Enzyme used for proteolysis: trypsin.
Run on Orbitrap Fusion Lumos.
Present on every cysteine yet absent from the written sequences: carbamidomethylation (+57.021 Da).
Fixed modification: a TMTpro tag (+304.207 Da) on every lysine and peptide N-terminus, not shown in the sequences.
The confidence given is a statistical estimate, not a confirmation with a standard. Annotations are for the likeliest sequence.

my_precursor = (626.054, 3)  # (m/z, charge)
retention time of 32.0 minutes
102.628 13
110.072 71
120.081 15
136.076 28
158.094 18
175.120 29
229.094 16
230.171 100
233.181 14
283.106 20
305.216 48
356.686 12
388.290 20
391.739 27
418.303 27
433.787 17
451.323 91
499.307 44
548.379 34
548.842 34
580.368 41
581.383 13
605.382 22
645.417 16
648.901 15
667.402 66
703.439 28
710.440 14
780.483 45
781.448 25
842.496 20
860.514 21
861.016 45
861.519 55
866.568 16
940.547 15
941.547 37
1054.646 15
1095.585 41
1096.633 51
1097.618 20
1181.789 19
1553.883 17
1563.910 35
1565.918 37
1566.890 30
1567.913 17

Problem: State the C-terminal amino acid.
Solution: K = lysine.

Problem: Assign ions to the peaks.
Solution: y1 451.323, y2 580.368, y3 667.402, y4 780.483, b2 866.568, b2 2+ 433.787, b3 2+ 499.307, b4 2+ 548.842, b5 2+ 605.382, b6 2+ 648.901, intact tag 305.216

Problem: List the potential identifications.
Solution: KEMVLSEK
Reliability: very high, 99%

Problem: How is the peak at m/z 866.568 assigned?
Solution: The signal at m/z 866.568 corresponds to b2, namely the first 2 residues (KE), charge 1+.

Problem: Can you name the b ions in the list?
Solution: b2, b3, b4, b5 and b6.

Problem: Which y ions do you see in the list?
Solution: y1, y2, y3 and y4.

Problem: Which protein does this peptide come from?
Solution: Dolichyl-diphosphooligosaccharide--protein glycosyltransferase subunit MAGT1 (Magt1, Q9CQY5), residues 33 to 40.